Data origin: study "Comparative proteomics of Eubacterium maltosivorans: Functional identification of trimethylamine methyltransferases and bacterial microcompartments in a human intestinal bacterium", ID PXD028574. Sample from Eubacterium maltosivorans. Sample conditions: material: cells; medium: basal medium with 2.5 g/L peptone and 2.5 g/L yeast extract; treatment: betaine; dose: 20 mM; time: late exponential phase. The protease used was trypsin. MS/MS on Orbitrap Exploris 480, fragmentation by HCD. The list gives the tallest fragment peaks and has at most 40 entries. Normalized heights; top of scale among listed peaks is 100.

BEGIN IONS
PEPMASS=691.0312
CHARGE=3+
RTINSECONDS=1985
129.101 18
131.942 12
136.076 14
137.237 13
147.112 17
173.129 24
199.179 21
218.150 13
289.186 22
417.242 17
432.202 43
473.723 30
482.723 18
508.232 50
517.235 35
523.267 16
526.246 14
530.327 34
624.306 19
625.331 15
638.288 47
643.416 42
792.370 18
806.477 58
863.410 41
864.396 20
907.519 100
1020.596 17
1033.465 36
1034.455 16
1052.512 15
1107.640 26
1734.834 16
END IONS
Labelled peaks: y1 at 147.112 | y2 at 218.150 | y3 at 289.186 | y4 at 417.242 | y5 at 530.327 | y6 at 643.416 | y7 at 806.477 | y8 at 907.519 | y9 at 1020.596 | y10 at 1107.640 | b5 at 523.267 | b6 at 638.288 | b8 at 792.370 | b9 at 863.410 | b9²⁺ at 432.202 | b10²⁺ at 482.723 | b11²⁺ at 526.246 | y1-H2O at 129.101 | b10-H2O²⁺ at 473.723 | b11-H2O at 1033.465 | b11-NH3 at 1034.455 | b11-H2O²⁺ at 517.235 | b13-H2O²⁺ at 624.306 | a2 at 173.129 | immonium Y at 136.076
Best hit: SIGHQDPGATSITYLIQAAK - high, 99%
Modified residues: none
Chemical formula: C91H147N25O30
Calculated mass: 2070.0746 Da
Precursor mass error: -1.3 ppm
Explained intensity: 82%
Bonds covered: 14 of 19
Source protein: phosphoenolpyruvate--glycerone phosphotransferase (dhaL, A0A4P9C736)
Protein's organism: Eubacterium maltosivorans